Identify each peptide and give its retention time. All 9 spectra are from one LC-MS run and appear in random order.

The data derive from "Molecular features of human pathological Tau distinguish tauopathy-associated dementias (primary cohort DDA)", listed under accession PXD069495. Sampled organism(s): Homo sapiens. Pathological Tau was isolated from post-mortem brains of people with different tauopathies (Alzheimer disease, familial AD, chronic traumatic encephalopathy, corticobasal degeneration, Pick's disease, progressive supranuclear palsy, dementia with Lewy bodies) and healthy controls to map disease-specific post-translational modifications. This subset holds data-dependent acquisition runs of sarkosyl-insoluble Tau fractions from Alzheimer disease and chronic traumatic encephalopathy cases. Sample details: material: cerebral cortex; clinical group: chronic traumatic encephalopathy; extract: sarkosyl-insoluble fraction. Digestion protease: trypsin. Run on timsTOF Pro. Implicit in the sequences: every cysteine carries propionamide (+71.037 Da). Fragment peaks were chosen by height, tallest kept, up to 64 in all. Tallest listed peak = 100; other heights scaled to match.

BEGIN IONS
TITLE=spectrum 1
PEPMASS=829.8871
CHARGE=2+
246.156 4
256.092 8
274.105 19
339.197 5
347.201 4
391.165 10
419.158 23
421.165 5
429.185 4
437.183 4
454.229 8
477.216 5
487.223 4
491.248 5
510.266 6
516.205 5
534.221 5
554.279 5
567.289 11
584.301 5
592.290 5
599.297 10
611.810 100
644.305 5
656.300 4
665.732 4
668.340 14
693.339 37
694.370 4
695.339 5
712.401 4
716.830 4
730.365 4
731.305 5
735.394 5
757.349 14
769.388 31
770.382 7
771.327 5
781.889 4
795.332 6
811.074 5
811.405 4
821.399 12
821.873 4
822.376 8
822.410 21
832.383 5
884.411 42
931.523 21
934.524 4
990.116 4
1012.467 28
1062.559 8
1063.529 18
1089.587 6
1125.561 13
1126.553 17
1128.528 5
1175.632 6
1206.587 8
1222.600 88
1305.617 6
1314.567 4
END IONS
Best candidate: DASYPLQDTTGYTAR (high)
Ions assigned: 246.156 -> y_2, 256.092 -> b_3-H2O, 274.105 -> b_3, 347.201 -> y_3, 419.158 -> b_4-H2O, 454.229 -> int PLQD, 510.266 -> y_4, 516.205 -> b_5-H2O, 534.221 -> b_5, 554.279 -> y_10-H2O++, 567.289 -> y_5, 611.810 -> y_11++, 668.340 -> y_6, 693.339 -> y_12++, 757.349 -> b_7-H2O, 769.388 -> y_7, 884.411 -> y_8, 1012.467 -> y_9, 1125.561 -> y_10, 1222.600 -> y_11
Retention time: 47.4 min

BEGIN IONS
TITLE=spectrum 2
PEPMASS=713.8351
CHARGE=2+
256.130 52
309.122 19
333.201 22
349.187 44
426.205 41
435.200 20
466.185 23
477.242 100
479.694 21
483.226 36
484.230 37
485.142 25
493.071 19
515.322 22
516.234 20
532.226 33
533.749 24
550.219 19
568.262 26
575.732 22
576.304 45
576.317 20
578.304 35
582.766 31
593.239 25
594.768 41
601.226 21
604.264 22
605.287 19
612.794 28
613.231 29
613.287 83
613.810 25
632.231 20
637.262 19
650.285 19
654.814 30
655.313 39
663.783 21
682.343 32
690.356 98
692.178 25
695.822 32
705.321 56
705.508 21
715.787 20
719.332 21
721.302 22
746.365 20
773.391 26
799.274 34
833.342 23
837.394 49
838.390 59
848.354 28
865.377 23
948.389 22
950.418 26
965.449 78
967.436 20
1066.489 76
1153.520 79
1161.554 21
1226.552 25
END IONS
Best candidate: TTASTQM(+15.99)NVQSSR (high)
Ions assigned: 256.130 -> b_3-H2O, 349.187 -> y_3, 477.242 -> y_4, 483.226 -> y_8++, 533.749 -> y_9++, 568.262 -> y_10-H2O++, 576.304 -> y_5, 604.264 -> y_11-NH3++, 612.794 -> y_11++, 690.356 -> y_6, 705.321 -> parent-NH3++, 773.391 -> y_7-CH4SO, 833.342 -> b_8-H2O, 837.394 -> y_7, 950.418 -> b_9, 965.449 -> y_8, 1066.489 -> y_9, 1153.520 -> y_10
Retention time: 0.2 min

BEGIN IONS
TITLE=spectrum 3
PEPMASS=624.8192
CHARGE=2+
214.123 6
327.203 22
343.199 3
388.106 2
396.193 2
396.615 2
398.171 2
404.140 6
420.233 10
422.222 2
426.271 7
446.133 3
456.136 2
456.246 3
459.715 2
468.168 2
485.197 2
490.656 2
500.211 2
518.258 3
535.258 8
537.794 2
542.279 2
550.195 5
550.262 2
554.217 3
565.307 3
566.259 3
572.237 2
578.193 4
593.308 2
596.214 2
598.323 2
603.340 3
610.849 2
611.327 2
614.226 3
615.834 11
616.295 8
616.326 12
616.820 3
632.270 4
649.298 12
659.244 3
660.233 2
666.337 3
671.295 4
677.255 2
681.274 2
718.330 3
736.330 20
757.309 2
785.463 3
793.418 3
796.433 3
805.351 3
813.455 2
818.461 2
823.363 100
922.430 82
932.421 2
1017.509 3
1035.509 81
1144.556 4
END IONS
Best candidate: NVLVSSNDCVK (high)
Ions assigned: 327.203 -> b_3, 404.140 -> int SSND, 420.233 -> y_3, 426.271 -> b_4, 518.258 -> y_9++, 535.258 -> y_4, 632.270 -> y_5-NH3, 649.298 -> y_5, 736.330 -> y_6, 805.351 -> y_7-H2O, 823.363 -> y_7, 922.430 -> y_8, 1017.509 -> y_9-H2O, 1035.509 -> y_9
Retention time: 27.9 min

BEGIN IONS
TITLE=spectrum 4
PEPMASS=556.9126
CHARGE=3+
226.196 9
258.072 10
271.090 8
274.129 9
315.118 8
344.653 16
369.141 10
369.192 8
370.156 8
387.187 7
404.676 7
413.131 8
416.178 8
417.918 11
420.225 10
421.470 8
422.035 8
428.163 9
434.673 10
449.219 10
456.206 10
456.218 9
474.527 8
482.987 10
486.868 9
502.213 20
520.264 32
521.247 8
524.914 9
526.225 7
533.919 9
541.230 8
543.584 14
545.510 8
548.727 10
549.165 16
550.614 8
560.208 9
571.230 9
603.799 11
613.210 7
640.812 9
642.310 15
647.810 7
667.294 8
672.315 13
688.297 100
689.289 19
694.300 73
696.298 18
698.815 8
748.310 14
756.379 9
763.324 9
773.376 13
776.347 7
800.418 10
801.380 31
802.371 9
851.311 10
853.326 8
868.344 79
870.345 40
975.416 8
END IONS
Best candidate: KEEDWICCACQK (high)
Ions assigned: 344.653 -> b_5++, 370.156 -> b_3-NH3, 387.187 -> b_3, 434.673 -> y_6++, 449.219 -> y_3, 502.213 -> b_4, 520.264 -> y_4, 688.297 -> b_5, 694.300 -> y_5, 801.380 -> b_6, 851.311 -> y_6-NH3, 868.344 -> y_6, 975.416 -> b_7
Retention time: 34.4 min

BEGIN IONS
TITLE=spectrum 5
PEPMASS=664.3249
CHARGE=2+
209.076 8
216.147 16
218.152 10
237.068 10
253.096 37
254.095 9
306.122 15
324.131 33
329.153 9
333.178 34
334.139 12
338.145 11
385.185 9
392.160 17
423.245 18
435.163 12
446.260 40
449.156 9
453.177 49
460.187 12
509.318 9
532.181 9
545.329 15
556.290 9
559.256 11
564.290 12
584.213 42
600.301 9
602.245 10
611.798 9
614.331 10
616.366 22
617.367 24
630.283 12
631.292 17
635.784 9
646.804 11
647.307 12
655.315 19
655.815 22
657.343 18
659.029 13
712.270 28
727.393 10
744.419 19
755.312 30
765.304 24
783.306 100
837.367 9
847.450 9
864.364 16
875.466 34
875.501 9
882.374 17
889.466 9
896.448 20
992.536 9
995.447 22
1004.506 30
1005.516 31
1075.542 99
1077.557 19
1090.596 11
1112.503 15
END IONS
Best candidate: DHAEMQAVIDAK (high)
Ions assigned: 218.152 -> y_2, 253.096 -> b_2, 306.122 -> b_3-H2O, 324.131 -> b_3, 333.178 -> y_3, 338.145 -> int HAE, 392.160 -> b_7++, 435.163 -> b_4-H2O, 446.260 -> y_4, 453.177 -> b_4, 460.187 -> int AEMQ, 545.329 -> y_5, 584.213 -> b_5, 616.366 -> y_6, 655.315 -> parent-H2O++, 655.815 -> parent-NH3++, 712.270 -> b_6, 727.393 -> y_7-NH3, 744.419 -> y_7, 755.312 -> a_7, 765.304 -> b_7-H2O, 783.306 -> b_7, 864.364 -> b_8-H2O, 875.466 -> y_8, 882.374 -> b_8, 995.447 -> b_9, 1004.506 -> y_9, 1005.516 -> y_9 isotope, 1075.542 -> y_10
Retention time: 31.7 min

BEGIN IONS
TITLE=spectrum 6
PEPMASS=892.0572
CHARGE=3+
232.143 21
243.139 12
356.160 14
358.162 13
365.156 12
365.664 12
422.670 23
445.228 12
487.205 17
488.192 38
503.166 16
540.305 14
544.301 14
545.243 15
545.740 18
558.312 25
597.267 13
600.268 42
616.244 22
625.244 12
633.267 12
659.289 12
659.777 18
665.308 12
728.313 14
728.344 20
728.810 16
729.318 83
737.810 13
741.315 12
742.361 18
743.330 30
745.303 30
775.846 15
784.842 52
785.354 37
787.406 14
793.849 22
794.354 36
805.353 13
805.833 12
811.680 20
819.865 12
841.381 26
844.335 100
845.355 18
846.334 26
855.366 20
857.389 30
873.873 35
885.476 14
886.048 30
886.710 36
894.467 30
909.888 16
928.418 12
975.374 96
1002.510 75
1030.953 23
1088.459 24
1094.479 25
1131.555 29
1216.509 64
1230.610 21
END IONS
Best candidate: LEDEEQLAHQYETIMDECGHGR (high)
Ions assigned: 232.143 -> y_2, 356.160 -> y_6-H2O++, 358.162 -> b_3, 365.156 -> y_6++, 422.670 -> y_7++, 487.205 -> b_4, 488.192 -> y_8++, 597.267 -> b_10++, 600.268 -> y_5, 616.244 -> b_5, 659.777 -> y_11++, 729.318 -> y_6, 741.315 -> y_12++, 743.330 -> b_12++, 784.842 -> b_13-H2O++, 785.354 -> b_13-NH3++, 793.849 -> b_13++, 794.354 -> b_13++ isotope, 805.353 -> y_13++, 841.381 -> b_14-H2O++, 844.335 -> y_7, 857.389 -> b_7, 873.873 -> y_14++, 886.048 -> parent-H2O+++, 928.418 -> b_8, 975.374 -> y_8, 1088.459 -> y_9, 1094.479 -> y_18++, 1216.509 -> y_20++
Retention time: 66.1 min

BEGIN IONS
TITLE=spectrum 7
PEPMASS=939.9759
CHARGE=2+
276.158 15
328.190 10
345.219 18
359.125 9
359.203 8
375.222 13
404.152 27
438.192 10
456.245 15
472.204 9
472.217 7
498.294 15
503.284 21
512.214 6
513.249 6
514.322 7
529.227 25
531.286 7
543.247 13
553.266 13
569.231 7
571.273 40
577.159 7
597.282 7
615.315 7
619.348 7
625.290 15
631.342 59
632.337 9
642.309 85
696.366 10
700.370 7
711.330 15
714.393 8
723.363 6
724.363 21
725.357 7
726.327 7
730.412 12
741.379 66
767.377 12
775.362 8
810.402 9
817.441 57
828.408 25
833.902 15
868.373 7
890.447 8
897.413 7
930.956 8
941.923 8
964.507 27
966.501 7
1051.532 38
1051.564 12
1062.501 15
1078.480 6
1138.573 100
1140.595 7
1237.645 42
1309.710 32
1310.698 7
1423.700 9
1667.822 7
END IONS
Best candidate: VLDQDAVSSFSVQQVEK (high)
Ions assigned: 276.158 -> y_2, 328.190 -> b_3, 375.222 -> y_3, 456.245 -> b_4, 472.204 -> int LDQD, 503.284 -> y_4, 553.266 -> b_5-H2O, 571.273 -> b_5, 625.290 -> b_6-NH3, 631.342 -> y_5, 642.309 -> b_6, 723.363 -> b_7-H2O, 724.363 -> b_7-NH3, 730.412 -> y_6, 741.379 -> b_7, 767.377 -> y_14-H2O++, 810.402 -> b_8-H2O, 817.441 -> y_7, 828.408 -> b_8, 833.902 -> y_15++, 890.447 -> y_16++, 930.956 -> parent-H2O++, 964.507 -> y_8, 1051.532 -> y_9, 1062.501 -> b_10, 1138.573 -> y_10, 1237.645 -> y_11, 1423.700 -> y_13
Retention time: 61.0 min

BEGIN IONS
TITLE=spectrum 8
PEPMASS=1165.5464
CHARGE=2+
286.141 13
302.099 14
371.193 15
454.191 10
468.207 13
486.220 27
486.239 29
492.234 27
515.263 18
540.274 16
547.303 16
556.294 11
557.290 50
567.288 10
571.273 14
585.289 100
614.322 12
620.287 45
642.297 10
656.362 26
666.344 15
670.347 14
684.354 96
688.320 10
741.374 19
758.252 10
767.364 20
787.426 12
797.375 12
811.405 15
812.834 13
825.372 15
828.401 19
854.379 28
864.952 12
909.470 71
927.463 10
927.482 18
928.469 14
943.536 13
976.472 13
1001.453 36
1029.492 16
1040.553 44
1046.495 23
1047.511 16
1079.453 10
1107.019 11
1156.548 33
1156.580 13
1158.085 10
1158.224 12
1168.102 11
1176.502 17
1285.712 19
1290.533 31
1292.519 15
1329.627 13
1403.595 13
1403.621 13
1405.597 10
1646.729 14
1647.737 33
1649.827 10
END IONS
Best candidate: ALADDVVGSVLDCFSFQETDK (high)
Ions assigned: 302.099 -> int ADD, 371.193 -> b_4, 468.207 -> b_5-H2O, 486.220 -> b_5, 492.234 -> y_4, 557.290 -> a_6, 567.288 -> b_6-H2O, 585.289 -> b_6, 620.287 -> y_5, 656.362 -> a_7, 666.344 -> b_7-H2O, 684.354 -> b_7, 741.374 -> b_8, 767.364 -> y_6, 828.401 -> b_9, 854.379 -> y_7, 909.470 -> b_10-H2O, 927.482 -> b_10, 1001.453 -> y_8, 1040.553 -> b_11, 1156.548 -> parent-H2O++, 1290.533 -> y_10, 1329.627 -> b_13, 1403.621 -> y_11, 1646.729 -> y_14
Retention time: 97.7 min

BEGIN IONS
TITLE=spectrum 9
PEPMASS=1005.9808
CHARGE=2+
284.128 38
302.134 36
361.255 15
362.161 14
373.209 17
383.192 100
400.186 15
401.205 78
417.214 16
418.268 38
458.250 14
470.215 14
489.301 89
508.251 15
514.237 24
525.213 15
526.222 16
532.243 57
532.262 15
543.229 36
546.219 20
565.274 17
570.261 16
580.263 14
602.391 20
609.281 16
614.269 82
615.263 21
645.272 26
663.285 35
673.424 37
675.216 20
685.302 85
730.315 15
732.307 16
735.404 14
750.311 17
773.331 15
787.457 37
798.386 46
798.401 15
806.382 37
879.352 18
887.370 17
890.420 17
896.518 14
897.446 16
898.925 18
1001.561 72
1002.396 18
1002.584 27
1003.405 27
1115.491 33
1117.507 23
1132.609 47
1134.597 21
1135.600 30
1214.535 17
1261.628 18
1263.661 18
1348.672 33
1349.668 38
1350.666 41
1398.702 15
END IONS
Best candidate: DVSVMMSEMDVNAIAGTLK (high)
Ions assigned: 284.128 -> b_3-H2O, 302.134 -> b_3, 373.209 -> a_4, 383.192 -> b_4-H2O, 401.205 -> b_4, 417.214 -> int VSVM, 418.268 -> y_4, 489.301 -> y_5, 514.237 -> b_5-H2O, 532.243 -> b_5, 602.391 -> y_6, 645.272 -> b_6-H2O, 663.285 -> b_6, 673.424 -> y_7, 732.307 -> b_7-H2O, 750.311 -> b_7, 787.457 -> y_8, 879.352 -> b_8, 890.420 -> y_17-NH3++, 898.925 -> y_17++, 1001.561 -> y_10, 1132.609 -> y_11, 1261.628 -> y_12, 1348.672 -> y_13, 1349.668 -> y_13 isotope, 1350.666 -> y_13 2nd isotope
Retention time: 94.9 min